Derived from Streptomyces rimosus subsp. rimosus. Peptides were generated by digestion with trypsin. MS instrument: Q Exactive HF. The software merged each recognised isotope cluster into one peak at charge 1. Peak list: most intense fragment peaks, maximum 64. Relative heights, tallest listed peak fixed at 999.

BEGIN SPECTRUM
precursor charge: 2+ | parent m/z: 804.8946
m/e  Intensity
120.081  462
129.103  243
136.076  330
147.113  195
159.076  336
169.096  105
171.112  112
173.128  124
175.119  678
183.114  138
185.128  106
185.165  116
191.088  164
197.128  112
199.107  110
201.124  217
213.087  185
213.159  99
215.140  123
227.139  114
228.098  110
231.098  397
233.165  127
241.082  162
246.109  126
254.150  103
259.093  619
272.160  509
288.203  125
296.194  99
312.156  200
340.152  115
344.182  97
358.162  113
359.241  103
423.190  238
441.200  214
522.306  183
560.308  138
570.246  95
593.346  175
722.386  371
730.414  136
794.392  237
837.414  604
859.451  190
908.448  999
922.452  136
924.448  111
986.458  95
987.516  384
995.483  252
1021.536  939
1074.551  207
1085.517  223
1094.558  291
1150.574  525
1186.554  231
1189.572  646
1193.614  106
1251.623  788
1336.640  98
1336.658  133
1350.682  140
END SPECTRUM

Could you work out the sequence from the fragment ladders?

The neutral mass is 1607.775 Da for the 2+ precursor at m/z 804.8946.

y series, reading in from the C-terminus, initial value water plus a proton (19.018):
y1 175.119: +156.101 = R
y2 288.203: +113.084 = L/I
y3 359.241: +71.038 = A
y4 522.306: +163.065 = Y
y5 593.346: +71.040 = A
y6 722.386: +129.040 = E
y7 837.414: +115.028 = D
y8 908.448: +71.034 = A
y9 1021.536: +113.088 = L/I
y10 1150.574: +129.038 = E
y11 1251.623: +101.049 = T
y12 1350.682: +99.059 = V
The whole peptide (MH+) lies 258.10 above the last y ion, matching a mass that would fit E + E

b ions, from the N-terminus, starting at a proton (1.007):
b2 259.093: +258.086 = a mass that would fit E + E
b3 358.162: +99.069 = V

These steps get as far as <gap 258.086>VTELADEAYALR, leaving the gaps open. Each L may be isoleucine.

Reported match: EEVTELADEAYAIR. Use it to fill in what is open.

258.086 = EE (calculated 258.085)
Whole peptide: calculated 1607.768 Da, measured 1607.775.

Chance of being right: 0.99
Matched peaks:
175.119  y1
288.203  y2
359.241  y3
522.306  y4
593.346  y5
722.386  y6
837.414  y7
908.448  y8
1021.536  y9
1150.574  y10
1251.623  y11
1350.682  y12
259.093  b2
358.162  b3
241.082  b2-H2O
340.152  b3-H2O
441.200  b4-H2O
570.246  b5-H2O
231.098  a2
173.128  int. VT-CO
183.114  int. VT-H2O
185.128  int. LA
201.124  int. VT
344.182  int. TEL
136.076  immonium Y